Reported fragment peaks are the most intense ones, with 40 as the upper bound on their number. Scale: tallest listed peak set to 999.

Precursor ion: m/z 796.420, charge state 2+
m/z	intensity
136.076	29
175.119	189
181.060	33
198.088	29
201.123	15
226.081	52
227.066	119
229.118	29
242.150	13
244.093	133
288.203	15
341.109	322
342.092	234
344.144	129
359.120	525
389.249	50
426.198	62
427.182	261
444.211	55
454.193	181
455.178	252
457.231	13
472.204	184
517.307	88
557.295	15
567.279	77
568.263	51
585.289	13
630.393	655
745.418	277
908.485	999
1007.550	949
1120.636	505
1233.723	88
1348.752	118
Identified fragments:
175.119: y1
288.203: y2
389.249: y3
517.307: y4
630.393: y5
745.418: y6
908.485: y7
1007.550: y8
1120.636: y9
1233.723: y10
1348.752: y11
244.093: b2
359.120: b3
472.204: b4
585.289: b5
226.081: b2-18
227.066: b2-17
341.109: b3-18
342.092: b3-17
454.193: b4-18
455.178: b4-17
567.279: b5-18
568.263: b5-17
444.211: a4
557.295: a5
201.123: DL-28 internal
229.118: DL internal
242.150: IQ internal
344.144: DDL internal
457.231: DDLL internal
136.076: imm. Y
Putative peptide: QDDLLVYDIQTLR
Confidence: 99%
Runners-up: none
PTMs: none
Matched intensity: 94%
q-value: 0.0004
Protein: Uncharacterized protein (LMXM_23_0640, E9AW79)
Organism: Leishmania mexicana
Neutral mass: 1590.825 Da

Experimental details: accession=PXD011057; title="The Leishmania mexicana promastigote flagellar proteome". Source organism: Leishmania mexicana MHOM/GT/2001/U1103. Conditions of this sample: run type: fraction series; time: promastigote stage; material: deflagellated cell bodies; extract: detergent-soluble (1% octylglucoside supernatant); fraction: gel slice 3. The proteins underwent trypsin digestion. MS instrument: Q Exactive.